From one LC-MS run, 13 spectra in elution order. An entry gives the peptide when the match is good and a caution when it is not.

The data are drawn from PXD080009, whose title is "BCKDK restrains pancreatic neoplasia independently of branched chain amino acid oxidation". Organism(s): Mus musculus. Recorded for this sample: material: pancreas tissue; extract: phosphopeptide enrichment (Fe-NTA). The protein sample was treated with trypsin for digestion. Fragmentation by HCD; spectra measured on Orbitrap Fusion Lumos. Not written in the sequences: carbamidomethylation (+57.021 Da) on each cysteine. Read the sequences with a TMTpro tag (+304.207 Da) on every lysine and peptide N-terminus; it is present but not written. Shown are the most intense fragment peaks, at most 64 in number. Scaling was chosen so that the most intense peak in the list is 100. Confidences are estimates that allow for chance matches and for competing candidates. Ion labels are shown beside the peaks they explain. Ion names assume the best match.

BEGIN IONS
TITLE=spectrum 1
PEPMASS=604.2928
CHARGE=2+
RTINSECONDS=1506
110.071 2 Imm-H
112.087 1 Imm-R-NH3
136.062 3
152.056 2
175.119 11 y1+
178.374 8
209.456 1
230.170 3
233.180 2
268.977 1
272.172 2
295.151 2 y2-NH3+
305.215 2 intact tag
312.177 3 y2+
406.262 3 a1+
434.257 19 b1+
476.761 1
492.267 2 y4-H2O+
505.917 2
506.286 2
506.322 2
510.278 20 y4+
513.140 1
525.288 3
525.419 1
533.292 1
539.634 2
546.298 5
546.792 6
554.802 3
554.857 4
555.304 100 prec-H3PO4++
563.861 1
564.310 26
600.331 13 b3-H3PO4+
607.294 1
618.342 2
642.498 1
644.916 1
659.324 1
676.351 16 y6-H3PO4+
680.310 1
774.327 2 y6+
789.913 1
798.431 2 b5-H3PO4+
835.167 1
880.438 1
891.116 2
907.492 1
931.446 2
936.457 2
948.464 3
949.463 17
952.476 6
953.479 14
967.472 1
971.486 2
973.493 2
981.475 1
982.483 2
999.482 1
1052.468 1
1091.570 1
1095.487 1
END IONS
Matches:
1. EPS(+79.97)PTHR (prob. 75%)
2. EPS(+79.97)TPHR (prob. 15%)

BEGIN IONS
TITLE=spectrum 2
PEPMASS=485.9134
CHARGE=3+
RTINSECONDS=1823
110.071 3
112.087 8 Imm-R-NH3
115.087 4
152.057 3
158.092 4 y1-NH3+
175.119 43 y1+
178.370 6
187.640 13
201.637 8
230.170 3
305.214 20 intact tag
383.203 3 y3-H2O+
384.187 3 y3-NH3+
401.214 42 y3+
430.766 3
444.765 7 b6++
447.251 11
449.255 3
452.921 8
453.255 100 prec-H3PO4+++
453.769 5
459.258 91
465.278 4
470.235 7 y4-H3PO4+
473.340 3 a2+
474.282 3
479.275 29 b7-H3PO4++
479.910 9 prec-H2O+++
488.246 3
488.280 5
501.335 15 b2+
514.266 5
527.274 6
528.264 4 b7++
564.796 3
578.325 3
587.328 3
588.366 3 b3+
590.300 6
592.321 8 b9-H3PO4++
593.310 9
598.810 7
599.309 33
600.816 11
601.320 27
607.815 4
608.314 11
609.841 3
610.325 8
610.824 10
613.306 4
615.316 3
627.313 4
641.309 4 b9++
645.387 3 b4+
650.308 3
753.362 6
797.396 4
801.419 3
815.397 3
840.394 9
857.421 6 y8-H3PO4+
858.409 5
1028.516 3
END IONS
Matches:
1. PVSGSRS(+79.97)PER (prob. 95%)
Chemical formula: C51[13C]7H100N17[15N]2O22P | Bonds covered: 6 of 9 | From protein: NF-kappa-B-activating protein (Nkap, Q9D0F4)

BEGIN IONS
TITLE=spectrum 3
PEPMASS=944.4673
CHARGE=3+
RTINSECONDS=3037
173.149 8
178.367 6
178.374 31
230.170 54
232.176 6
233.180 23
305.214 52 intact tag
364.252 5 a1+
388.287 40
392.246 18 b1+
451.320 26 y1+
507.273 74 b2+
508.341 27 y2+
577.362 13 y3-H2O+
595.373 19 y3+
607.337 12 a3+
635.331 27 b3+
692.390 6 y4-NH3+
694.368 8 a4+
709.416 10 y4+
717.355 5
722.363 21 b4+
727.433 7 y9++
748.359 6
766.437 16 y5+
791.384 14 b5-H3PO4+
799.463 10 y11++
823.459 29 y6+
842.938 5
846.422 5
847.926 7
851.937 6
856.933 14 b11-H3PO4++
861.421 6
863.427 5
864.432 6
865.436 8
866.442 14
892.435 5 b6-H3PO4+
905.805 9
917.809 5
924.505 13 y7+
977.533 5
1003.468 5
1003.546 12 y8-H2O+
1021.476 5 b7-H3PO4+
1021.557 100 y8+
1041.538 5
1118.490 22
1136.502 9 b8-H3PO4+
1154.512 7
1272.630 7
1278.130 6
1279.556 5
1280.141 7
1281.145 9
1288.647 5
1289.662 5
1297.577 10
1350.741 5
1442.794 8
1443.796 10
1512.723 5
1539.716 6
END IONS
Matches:
1. SDQSS(+79.97)TEDSGKPTGGNSGK (prob. 70%)
2. SDQSST(+79.97)EDSGKPTGGNSGK (prob. 15%)
3. SDQSSTEDS(+79.97)GKPTGGNSGK (prob. 5%)

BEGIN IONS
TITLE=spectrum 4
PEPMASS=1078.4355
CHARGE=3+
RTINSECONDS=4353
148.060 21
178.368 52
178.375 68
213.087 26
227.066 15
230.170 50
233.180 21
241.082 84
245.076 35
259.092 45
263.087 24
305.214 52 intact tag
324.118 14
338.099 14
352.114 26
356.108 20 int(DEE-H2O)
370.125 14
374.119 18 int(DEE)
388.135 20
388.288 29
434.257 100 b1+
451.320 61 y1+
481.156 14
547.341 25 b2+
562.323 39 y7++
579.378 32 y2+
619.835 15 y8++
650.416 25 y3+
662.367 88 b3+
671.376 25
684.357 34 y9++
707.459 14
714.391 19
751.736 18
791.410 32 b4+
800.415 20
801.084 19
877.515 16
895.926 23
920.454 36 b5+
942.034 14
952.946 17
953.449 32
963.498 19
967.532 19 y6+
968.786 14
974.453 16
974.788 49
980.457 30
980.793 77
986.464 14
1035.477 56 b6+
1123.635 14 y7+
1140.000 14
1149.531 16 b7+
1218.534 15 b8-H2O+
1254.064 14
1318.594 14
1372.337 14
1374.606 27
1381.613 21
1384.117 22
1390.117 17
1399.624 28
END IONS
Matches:
1. ELDEEDNSS(+79.97)S(+79.97)S(+79.97)EEDRESTAQK (prob. 30%)
2. ELDEEDNS(+79.97)S(+79.97)S(+79.97)SEEDRESTAQK (prob. 25%)
3. ELDEEDNS(+79.97)SS(+79.97)S(+79.97)EEDRESTAQK (prob. 25%)
4. ELDEEDNS(+79.97)S(+79.97)SS(+79.97)EEDRESTAQK (prob. 20%)
From protein: Formin-binding protein 4 (Fnbp4, Q6ZQ03)

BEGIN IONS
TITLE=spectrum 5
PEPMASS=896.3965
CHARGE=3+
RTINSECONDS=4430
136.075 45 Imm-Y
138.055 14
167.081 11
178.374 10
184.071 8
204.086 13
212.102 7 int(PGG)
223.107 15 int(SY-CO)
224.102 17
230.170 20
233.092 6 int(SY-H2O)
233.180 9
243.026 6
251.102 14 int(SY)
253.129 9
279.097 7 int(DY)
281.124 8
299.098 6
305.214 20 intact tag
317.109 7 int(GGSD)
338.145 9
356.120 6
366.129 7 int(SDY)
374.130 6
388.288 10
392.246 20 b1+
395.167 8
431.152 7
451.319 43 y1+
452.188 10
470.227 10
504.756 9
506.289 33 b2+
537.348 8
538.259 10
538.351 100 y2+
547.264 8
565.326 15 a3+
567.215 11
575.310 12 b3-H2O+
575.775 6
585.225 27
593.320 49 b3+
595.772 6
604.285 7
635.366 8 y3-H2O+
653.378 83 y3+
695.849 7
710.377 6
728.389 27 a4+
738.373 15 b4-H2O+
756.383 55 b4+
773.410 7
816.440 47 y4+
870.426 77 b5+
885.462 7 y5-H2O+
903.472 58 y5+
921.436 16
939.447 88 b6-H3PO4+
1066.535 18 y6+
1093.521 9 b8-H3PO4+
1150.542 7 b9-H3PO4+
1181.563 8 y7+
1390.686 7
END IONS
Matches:
1. SNSYNS(+79.97)PGGGGGSDYSYDSK (prob. 99%)
Chemical formula: C98[13C]14H166N25[15N]4O45P | Bonds covered: 12 of 19 | From protein: Interleukin enhancer-binding factor 3 (Ilf3, Q9Z1X4)

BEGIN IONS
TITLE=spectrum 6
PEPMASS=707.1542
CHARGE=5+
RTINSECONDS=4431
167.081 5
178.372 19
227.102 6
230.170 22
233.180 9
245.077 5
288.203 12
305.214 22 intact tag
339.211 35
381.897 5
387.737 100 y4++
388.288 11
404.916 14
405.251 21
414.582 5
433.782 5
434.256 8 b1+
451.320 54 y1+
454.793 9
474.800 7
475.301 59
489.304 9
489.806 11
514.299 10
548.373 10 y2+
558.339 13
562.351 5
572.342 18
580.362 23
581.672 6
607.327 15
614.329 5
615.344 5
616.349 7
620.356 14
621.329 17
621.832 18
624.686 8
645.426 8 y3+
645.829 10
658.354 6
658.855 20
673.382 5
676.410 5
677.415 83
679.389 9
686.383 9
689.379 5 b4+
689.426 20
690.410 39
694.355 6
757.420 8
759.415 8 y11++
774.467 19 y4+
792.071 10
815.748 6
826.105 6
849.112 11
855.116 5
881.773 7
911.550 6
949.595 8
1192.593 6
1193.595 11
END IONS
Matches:
1. EAPSPEDNVYFGTTSDDSDIVTLEPPK (prob. 80%)

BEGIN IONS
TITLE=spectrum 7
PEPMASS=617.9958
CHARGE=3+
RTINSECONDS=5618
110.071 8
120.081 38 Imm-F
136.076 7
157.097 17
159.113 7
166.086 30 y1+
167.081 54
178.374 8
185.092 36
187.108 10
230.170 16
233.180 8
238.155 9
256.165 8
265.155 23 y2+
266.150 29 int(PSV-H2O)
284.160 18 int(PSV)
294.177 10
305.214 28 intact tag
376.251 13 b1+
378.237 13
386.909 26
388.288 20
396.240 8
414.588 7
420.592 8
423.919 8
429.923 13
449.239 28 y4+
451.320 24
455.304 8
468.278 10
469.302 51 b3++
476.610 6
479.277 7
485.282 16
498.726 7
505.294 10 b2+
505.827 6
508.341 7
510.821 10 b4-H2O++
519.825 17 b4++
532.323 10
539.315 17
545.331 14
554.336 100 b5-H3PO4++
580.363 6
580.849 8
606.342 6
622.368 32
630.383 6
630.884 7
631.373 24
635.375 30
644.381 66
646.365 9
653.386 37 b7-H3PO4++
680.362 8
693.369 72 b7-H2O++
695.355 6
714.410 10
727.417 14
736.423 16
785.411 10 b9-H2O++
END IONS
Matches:
1. AEKTS(+79.97)PTPSVF (prob. 90%)
2. AEKT(+79.97)SPTPSVF (prob. 5%)
Chemical formula: C68[13C]14H133N14[15N]4O27P | Bonds covered: 7 of 10 | From protein: Bcl-2-like protein 13 (Bcl2l13, P59017)

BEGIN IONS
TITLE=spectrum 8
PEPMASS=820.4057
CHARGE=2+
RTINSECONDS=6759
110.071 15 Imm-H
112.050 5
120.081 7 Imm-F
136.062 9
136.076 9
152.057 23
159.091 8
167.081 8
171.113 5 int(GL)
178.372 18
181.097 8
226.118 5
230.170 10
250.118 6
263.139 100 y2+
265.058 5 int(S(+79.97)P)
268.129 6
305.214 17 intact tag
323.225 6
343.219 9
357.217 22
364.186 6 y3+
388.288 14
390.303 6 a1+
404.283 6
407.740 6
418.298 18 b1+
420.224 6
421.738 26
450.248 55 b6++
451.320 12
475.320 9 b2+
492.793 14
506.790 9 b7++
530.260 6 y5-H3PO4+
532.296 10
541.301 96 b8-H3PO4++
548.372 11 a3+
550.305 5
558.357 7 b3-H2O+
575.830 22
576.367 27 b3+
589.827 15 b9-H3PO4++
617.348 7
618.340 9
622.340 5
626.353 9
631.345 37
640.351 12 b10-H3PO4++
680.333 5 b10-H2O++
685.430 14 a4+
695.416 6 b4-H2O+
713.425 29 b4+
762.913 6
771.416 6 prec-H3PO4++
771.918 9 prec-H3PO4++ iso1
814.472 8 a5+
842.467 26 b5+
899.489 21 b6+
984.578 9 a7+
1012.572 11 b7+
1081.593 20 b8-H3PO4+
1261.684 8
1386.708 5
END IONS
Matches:
1. LGTHEGLS(+79.97)PTPF (prob. 99%)
Chemical formula: C65[13C]7H112N15[15N]2O24P | Bonds covered: 9 of 11 | From protein: Transcription factor 12 (Tcf12, Q61286)

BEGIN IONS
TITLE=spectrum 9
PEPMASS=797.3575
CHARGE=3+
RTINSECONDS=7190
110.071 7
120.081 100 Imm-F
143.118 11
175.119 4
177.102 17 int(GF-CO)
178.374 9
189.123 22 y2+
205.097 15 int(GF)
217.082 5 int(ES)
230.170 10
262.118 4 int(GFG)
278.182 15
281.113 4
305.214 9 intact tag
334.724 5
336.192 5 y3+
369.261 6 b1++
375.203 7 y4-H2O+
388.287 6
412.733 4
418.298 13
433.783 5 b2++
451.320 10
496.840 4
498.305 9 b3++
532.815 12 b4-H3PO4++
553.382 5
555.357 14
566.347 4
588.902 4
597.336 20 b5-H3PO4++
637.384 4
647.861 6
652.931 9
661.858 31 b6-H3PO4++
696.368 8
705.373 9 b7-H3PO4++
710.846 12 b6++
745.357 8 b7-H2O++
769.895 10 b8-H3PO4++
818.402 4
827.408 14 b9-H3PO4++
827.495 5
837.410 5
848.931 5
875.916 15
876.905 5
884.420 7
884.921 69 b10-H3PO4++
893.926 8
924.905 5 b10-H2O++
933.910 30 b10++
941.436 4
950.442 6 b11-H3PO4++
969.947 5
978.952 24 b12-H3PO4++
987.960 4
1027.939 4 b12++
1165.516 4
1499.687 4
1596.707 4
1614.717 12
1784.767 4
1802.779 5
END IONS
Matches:
1. KEES(+79.97)EESEDDMGFGL (prob. 99%)
Chemical formula: C85[13C]14H155N18[15N]4O41PS | Bonds covered: 7 of 14 | From protein: Large ribosomal subunit protein P1 (Rplp1, P47955)

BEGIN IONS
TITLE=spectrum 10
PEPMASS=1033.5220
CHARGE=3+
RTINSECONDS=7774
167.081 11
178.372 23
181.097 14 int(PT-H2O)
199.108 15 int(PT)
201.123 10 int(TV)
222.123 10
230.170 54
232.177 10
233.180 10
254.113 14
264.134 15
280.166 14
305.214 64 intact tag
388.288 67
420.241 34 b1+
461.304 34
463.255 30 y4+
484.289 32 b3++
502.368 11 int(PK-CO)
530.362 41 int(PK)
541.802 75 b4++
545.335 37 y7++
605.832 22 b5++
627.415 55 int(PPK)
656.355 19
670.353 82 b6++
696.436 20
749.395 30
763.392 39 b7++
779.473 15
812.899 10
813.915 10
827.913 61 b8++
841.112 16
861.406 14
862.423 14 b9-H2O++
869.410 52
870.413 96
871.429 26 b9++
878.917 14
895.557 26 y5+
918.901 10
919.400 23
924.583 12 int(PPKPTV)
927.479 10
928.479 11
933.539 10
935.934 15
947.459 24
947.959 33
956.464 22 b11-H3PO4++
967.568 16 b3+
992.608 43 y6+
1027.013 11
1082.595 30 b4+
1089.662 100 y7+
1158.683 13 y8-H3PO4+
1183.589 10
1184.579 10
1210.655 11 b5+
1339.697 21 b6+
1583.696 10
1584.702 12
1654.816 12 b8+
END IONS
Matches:
1. DKDDQEWESTS(+79.97)PPKPTVF (prob. 85%)
2. DKDDQEWES(+79.97)TSPPKPTVF (prob. 5%)
Chemical formula: C117[13C]21H212N25[15N]6O46P | Bonds covered: 12 of 17 | From protein: Death-associated protein 1 (Dap, Q91XC8)

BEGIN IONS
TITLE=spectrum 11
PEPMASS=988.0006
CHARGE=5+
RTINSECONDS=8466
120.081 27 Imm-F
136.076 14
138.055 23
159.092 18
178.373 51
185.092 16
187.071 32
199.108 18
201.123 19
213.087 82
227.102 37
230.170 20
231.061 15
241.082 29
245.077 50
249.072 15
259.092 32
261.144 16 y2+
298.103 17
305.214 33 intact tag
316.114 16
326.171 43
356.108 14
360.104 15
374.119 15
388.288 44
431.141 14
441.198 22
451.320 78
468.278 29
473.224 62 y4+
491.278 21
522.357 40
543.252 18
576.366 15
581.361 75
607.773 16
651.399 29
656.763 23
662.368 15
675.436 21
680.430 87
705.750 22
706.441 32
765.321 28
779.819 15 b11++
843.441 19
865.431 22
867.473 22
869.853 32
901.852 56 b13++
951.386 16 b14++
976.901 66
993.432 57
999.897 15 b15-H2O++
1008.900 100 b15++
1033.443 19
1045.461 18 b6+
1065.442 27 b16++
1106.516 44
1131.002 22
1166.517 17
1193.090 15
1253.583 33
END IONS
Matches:
1. FSEMMDHM(+15.99)GGDEDVDLPEVDGADDDSQDS(+79.97)DDEKMPDLE with an M+1 precursor (prob. 35%)
2. FSEMMDHM(+15.99)GGDEDVDLPEVDGADDDS(+79.97)QDSDDEKMPDLE with an M+1 precursor (prob. 20%)

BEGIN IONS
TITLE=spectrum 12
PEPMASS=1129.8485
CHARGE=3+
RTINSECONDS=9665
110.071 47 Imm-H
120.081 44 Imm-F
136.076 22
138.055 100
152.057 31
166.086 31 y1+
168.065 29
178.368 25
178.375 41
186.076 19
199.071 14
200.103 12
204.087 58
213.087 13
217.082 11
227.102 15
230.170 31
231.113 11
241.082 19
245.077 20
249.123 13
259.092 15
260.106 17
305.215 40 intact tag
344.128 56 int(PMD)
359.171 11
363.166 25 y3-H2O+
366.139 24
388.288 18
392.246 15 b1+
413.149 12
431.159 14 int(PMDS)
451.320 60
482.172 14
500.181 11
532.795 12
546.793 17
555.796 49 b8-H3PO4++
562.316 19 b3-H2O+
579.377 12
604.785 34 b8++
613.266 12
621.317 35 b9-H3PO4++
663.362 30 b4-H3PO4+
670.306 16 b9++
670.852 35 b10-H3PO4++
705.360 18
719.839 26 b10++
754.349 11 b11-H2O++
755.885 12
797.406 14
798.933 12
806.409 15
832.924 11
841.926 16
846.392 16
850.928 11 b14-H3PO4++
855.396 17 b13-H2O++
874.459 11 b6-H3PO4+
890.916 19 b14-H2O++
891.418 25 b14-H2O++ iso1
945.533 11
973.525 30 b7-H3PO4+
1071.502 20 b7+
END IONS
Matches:
1. STST(+79.97)PNVHMVSTTAPMDSSLMQFTAQSF (prob. 50%)
2. STS(+79.97)TPNVHMVSTTAPMDSSLMQFTAQSF (prob. 30%)
3. ST(+79.97)STPNVHMVSTTAPMDSSLMQFTAQSF (prob. 5%)
From protein: Serine/threonine-protein kinase A-Raf (Araf, P04627)

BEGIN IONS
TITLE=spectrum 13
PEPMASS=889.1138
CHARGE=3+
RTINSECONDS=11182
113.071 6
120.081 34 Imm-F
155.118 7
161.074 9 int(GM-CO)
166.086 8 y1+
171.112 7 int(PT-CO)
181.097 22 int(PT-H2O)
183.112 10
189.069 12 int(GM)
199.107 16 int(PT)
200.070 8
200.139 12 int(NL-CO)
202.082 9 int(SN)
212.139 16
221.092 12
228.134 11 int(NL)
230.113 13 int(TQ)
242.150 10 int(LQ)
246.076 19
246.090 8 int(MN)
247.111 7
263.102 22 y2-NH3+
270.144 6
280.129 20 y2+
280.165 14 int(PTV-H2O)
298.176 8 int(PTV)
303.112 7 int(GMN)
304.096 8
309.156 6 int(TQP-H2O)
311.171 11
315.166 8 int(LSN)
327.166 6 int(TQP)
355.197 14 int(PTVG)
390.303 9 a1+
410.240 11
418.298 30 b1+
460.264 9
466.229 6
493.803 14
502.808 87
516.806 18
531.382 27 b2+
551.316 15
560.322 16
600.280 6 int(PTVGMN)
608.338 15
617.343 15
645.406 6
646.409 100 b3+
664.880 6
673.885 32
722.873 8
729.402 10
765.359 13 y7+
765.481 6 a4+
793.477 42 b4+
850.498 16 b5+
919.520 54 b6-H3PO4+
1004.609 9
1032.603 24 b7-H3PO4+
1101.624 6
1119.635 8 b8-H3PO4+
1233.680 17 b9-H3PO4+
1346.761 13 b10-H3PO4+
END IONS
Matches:
1. LLDFGS(+79.97)LSNLQVTQPTVGMNF (prob. 99%)
Chemical formula: C110[13C]7H187N26[15N]2O38PS | Bonds covered: 8 of 20 | From protein: Small ribosomal subunit protein eS17 (Rps17, P63276)